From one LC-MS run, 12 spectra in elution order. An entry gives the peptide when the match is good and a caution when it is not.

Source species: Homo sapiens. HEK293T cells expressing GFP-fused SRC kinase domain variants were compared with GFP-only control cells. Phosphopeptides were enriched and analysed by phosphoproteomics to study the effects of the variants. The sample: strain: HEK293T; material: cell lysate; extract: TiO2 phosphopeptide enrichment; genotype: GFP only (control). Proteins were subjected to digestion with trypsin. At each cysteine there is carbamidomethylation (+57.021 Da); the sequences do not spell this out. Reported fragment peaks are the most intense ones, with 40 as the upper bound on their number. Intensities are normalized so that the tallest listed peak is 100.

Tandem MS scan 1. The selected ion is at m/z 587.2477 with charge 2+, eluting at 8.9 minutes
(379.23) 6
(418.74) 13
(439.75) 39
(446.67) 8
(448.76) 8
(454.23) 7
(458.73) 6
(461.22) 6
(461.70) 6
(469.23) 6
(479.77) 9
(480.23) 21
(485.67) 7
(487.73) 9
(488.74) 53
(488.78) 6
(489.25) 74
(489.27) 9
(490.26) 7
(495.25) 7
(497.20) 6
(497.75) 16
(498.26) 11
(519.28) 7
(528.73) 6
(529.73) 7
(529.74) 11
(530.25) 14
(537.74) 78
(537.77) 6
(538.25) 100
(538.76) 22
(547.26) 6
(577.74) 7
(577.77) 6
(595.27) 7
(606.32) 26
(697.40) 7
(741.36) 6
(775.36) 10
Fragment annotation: y5+ 519.28 | y6+ 606.32 | y10-H3PO4++ 487.73
Best candidate: TNS(+79.97)NASTVSGR (prob. 0.70) or T(+79.97)NSNASTVSGR (prob. 0.15)
Protein match: Forkhead box protein O3 (FOXO3, O43524)
Observed mass: 1172.481 Da

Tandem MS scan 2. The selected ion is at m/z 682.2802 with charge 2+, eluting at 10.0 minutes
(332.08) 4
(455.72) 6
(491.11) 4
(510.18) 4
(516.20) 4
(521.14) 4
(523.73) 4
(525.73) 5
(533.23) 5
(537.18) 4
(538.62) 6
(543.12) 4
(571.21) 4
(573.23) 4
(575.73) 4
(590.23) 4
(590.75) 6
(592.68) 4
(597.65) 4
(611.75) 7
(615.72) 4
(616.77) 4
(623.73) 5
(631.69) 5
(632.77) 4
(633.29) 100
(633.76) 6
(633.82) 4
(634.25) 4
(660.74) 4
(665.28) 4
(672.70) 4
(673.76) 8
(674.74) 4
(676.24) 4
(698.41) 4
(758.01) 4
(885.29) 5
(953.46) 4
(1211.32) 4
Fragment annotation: y4+ 571.21 | b5+ 533.23 | b5-NH3+ 516.20 | precursor-H3PO4++ 633.29 | precursor-NH3++ 673.76
Best candidate: SDSSRPYS(+79.97)QEK (prob. 0.40) or SDSSRPY(+79.97)SQEK (prob. 0.20) or something else (prob. 0.40)
Observed mass: 1362.546 Da

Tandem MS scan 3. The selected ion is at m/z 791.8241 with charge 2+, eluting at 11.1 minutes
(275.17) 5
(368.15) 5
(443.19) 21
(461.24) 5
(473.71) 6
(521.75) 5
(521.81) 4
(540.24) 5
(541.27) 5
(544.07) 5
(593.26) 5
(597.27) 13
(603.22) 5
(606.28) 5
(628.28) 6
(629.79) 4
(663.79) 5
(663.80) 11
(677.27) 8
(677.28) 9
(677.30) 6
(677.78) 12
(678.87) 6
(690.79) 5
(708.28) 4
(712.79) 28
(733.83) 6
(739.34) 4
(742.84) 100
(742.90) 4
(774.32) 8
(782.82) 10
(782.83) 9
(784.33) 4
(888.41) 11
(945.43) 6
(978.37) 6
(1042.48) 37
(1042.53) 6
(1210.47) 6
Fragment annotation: y3+ 275.17 | y6+ 606.28 | y7+ 677.30 | y8-H2O+ 774.32 | precursor-H3PO4++ 742.84 | precursor-H2O++ 782.82
Best candidate: APS(+79.97)PRDSDAESDAGK (prob. 0.45) or APSPRDS(+79.97)DAESDAGK (prob. 0.15) or something else (prob. 0.40)
Observed mass: 1581.634 Da

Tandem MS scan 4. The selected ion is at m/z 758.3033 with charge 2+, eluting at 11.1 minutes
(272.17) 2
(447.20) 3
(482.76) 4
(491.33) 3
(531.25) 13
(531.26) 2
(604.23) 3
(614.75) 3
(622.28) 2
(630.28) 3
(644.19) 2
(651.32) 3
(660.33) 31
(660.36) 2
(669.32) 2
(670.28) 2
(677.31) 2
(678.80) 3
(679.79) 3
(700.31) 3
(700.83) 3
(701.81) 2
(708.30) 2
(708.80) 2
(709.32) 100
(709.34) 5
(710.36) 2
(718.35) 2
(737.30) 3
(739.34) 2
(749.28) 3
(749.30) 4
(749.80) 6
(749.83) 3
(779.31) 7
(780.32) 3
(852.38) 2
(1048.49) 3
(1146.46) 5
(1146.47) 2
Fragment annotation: y2+ 272.17 | y8++ 447.20 | y10++ 531.25 | y11++ 614.75 | b7+ 779.31 | y12-H3PO4++ 630.28 | b12-H3PO4+ 1146.46 | precursor-H3PO4++ 709.32 | precursor-H2O++ 749.30 | precursor-H2O++ iso1 749.80
Best candidate: ASES(+79.97)PARGPSGS(+79.97)PR (prob. 0.75) or ASES(+79.97)PARGPS(+79.97)GSPR (prob. 0.15)
Protein match: Cytoplasmic dynein 1 light intermediate chain 2 (DYNC1LI2, O43237)
Observed mass: 1514.592 Da

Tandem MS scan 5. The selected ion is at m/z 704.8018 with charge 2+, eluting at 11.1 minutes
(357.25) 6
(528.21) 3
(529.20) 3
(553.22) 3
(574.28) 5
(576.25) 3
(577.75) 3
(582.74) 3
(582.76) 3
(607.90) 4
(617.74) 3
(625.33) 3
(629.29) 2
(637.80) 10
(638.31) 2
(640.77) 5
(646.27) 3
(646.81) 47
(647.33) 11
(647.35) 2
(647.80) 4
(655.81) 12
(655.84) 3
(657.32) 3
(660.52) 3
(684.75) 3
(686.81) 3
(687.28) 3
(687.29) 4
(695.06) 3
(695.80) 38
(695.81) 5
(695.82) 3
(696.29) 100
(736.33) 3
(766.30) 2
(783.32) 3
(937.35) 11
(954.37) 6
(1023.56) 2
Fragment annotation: y3+ 357.25 | y9++ 576.25 | y10++ 640.77 | y6-NH3+ 736.33 | b6-H2O+ 766.30 | b8-H3PO4+ 954.37 | b10-H3PO4++ 582.76 | precursor-H3PO4++ 655.81 | precursor-H2O++ 695.80 | precursor-NH3++ 696.29
Best candidate: QETHCQST(+79.97)PLK (prob. 0.45) or QETHCQS(+79.97)TPLK (prob. 0.25) or QET(+79.97)HCQSTPLK (prob. 0.20)
Protein match: Anillin (ANLN, Q9NQW6)
Observed mass: 1407.589 Da

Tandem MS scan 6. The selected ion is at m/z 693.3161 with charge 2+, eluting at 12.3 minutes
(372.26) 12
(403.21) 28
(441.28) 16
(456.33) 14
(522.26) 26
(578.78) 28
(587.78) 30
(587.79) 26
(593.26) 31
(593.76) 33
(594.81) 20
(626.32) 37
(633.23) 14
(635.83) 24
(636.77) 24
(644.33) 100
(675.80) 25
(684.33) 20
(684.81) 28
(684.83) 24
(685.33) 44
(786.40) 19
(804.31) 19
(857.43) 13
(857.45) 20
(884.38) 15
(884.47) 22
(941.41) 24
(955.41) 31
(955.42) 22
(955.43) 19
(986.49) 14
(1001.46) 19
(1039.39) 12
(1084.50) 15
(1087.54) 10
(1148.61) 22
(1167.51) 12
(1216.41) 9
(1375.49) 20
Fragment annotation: y3+ 372.26 | y7+ 884.38 | y8+ 955.41 | y10++ 593.26 | y11++ 636.77 | y7-H3PO4+ 786.40 | y8-H3PO4+ 857.43 | y9-H3PO4+ 986.49 | y10-H3PO4+ 1087.54 | y10-H2O+ 1167.51 | y11-H3PO4++ 587.78 | precursor-H3PO4++ 644.33 | precursor-NH3++ 684.81 | y10++ iso1 593.76
Best candidate: LSTEADTDT(+79.97)PKK (prob. 0.75) or LSTEADT(+79.97)DTPKK (prob. 0.20)
Protein match: Histone-lysine N-methyltransferase SETD2 (SETD2, Q9BYW2)
Observed mass: 1384.618 Da

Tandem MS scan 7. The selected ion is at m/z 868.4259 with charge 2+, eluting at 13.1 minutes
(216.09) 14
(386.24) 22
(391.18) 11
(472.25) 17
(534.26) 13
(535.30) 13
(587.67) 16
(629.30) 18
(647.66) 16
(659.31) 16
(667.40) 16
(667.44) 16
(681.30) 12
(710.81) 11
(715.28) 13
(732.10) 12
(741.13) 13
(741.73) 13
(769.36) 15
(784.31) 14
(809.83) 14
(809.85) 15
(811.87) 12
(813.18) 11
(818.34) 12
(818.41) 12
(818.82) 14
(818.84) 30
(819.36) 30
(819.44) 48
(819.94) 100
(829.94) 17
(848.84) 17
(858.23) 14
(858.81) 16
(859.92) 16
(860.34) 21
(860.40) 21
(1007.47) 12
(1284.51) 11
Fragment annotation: y4+ 472.25 | b3+ 386.24 | b6+ 667.40 | precursor-H3PO4++ 819.44 | precursor-NH3++ 859.92
Best candidate: KKEPAITSQNS(+79.97)PEAR (prob. 0.35) or KKEPAITS(+79.97)QNSPEAR (prob. 0.15) or KKEPAIT(+79.97)SQNSPEAR (prob. 0.05) or something else (prob. 0.45)
Observed mass: 1734.837 Da

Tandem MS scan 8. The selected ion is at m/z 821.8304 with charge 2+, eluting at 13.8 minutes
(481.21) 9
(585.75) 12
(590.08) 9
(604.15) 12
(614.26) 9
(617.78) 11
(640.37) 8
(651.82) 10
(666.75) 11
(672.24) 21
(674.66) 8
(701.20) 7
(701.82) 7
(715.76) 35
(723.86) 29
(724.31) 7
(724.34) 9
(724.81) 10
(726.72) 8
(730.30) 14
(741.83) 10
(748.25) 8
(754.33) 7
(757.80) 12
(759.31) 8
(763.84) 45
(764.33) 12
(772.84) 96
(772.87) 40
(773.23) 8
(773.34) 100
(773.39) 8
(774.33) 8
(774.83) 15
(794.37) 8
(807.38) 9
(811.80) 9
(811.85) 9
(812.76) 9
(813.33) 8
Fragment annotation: y4+ 481.21 | y11++ 672.24 | y12++ 715.76 | b6+ 640.37 | b7+ 807.38 | precursor-H3PO4++ 772.84 | precursor-NH3++ 813.33 | precursor-H3PO4++ iso1 773.34
Best candidate: LVSPSRS(+79.97)TSS(+79.97)CSSK (prob. 0.15) or LVSPSRS(+79.97)TS(+79.97)SCSSK (prob. 0.15) or LVSPSRS(+79.97)TSSCSS(+79.97)K (prob. 0.05) or LVSPSRS(+79.97)T(+79.97)SSCSSK (prob. 0.05) or something else (prob. 0.60)
Observed mass: 1641.646 Da

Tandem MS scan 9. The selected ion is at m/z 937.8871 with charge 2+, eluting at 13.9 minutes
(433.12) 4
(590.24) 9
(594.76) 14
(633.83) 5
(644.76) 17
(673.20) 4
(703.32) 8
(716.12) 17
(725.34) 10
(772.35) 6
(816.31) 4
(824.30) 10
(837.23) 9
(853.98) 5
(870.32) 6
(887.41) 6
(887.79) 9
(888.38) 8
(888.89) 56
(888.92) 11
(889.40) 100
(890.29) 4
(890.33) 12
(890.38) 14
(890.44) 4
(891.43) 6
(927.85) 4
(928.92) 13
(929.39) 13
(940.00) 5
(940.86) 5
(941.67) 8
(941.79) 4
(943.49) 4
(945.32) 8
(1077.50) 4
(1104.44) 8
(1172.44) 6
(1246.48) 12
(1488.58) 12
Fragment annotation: y10+ 1172.44 | b6+ 590.24 | b7+ 703.32 | b8+ 870.32 | b8-H3PO4+ 772.35 | precursor-H3PO4++ 888.89 | precursor-NH3++ 929.39 | precursor-H3PO4++ iso1 889.40
Best candidate: SKGDSDIS(+79.97)DEEAAQQSK (prob. 0.45) or SKGDSDISDEEAAQQS(+79.97)K (prob. 0.15) or something else (prob. 0.40)
Observed mass: 1873.760 Da

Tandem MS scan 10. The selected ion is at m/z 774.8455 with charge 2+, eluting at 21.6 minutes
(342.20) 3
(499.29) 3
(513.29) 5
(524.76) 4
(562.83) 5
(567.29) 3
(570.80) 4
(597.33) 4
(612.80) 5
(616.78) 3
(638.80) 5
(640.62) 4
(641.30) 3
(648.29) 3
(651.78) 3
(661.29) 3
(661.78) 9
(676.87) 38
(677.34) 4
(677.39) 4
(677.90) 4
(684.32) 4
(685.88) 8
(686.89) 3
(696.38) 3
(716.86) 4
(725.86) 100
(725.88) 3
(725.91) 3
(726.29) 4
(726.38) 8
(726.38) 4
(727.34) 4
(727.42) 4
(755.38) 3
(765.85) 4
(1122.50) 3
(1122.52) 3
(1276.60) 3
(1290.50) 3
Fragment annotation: y7+ 755.38 | b11+ 1122.50 | y12-H2O++ 651.78 | precursor-H3PO4++ 725.86 | precursor-H2O++ 765.85
Best candidate: LDGGRQS(+79.97)TGAVS(+79.97)LK (prob. 0.50) or LDGGRQST(+79.97)GAVS(+79.97)LK (prob. 0.05) or something else (prob. 0.45)
Observed mass: 1547.676 Da

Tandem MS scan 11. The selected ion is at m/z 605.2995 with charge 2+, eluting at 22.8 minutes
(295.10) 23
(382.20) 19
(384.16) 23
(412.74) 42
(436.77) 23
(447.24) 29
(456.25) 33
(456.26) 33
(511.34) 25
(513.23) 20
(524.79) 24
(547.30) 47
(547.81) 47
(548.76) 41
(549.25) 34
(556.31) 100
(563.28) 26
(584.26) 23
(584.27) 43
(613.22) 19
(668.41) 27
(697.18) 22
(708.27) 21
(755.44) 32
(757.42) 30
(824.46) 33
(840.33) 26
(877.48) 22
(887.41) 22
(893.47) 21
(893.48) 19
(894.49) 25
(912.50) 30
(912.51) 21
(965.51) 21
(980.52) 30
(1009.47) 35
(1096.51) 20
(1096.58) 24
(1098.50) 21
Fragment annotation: y6+ 668.41 | y7+ 755.44 | y9+ 1009.47 | y10+ 1096.51 | y10++ 548.76 | y8-H3PO4+ 824.46 | y9-H3PO4++ 456.25 | b10-H3PO4+ 965.51 | precursor-H3PO4++ 556.31
Best candidate: LSSS(+79.97)SSALLHK (prob. 0.80) or LSS(+79.97)SSSALLHK (prob. 0.15)
Protein match: 1-phosphatidylinositol 4,5-bisphosphate phosphodiesterase eta-1 (PLCH1, Q4KWH8)
Observed mass: 1208.584 Da

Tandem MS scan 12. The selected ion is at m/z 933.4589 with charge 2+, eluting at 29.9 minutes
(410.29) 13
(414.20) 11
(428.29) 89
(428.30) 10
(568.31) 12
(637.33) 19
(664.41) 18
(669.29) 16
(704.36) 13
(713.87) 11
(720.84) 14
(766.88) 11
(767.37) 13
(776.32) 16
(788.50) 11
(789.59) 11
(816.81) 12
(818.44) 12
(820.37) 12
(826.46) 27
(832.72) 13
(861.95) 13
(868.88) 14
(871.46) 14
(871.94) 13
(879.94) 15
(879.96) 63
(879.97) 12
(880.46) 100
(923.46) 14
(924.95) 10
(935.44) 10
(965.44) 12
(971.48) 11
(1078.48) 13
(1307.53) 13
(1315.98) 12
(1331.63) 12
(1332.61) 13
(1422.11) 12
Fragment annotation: b14++ 669.29 | y9-H2O+ 871.46 | precursor-NH3++ 924.95
Best candidate: NAAGAISKPS(+79.97)DSTGPITAK (prob. 0.20) or NAAGAIS(+79.97)KPSDSTGPITAK (prob. 0.15) or GASGISGRRSTAGDGSSWR at M+1 (prob. 0.10) or NAAGAISKPSDS(+79.97)TGPITAK (prob. 0.10) or something else (prob. 0.45)
Observed mass: 1864.903 Da